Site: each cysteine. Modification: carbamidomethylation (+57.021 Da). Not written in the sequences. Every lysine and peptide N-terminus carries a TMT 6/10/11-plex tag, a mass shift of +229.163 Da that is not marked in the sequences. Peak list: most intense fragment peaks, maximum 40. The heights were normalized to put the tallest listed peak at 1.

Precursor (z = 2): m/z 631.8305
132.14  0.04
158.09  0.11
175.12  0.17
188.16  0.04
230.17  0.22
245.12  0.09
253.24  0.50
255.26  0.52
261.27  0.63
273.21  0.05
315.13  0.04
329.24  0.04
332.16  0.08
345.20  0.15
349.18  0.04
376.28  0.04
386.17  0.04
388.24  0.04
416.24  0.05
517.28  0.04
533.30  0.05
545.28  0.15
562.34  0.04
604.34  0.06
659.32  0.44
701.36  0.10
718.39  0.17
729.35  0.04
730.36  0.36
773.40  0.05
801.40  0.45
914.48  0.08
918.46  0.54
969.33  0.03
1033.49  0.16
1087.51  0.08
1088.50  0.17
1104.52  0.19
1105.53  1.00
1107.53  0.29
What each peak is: {"175.12": "y1", "349.18": "y3", "533.30": "y5", "604.34": "y6", "718.39": "y7", "918.46": "y9", "345.20": "b1", "416.24": "b2", "545.28": "b3", "659.32": "b4", "730.36": "b5", "801.40": "b6", "914.48": "b7", "158.09": "y1-NH3", "245.12": "y2-NH3", "332.16": "y3-NH3", "701.36": "y7-NH3", "388.24": "a2", "517.28": "a3", "773.40": "a6", "315.13": "int AEN", "386.17": "int AENA", "230.17": "tag ion"}
Possible sequences:
1. DAENAALSSR, 0.99
PTMs: only the fixed ones | Chemical formula: C48[13C]4H88N15[15N]O20 | Monoisotopic mass: 1261.6465 Da | Matched intensity: 48% | Backbone bonds with an ion: 8 of 9 | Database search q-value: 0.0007 | Precursor neutral mass: 1261.646 Da | Order not fixed by the main ion series: none

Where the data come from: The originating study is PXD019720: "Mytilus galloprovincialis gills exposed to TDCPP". The sample was obtained from Mytilus galloprovincialis. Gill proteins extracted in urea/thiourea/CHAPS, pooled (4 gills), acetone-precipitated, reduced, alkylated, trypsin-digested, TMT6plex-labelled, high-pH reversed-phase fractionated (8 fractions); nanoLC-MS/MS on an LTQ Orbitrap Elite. The sample: run type: fraction series; material: gills; mixed conditions: control, solvent control (acetone) and TDCPP 10 µg/L at 7 and 28 days; extract: high pH reversed-phase peptide fraction; fraction: fraction 1. The protease here was trypsin. Instrument for these spectra: LTQ Orbitrap Elite.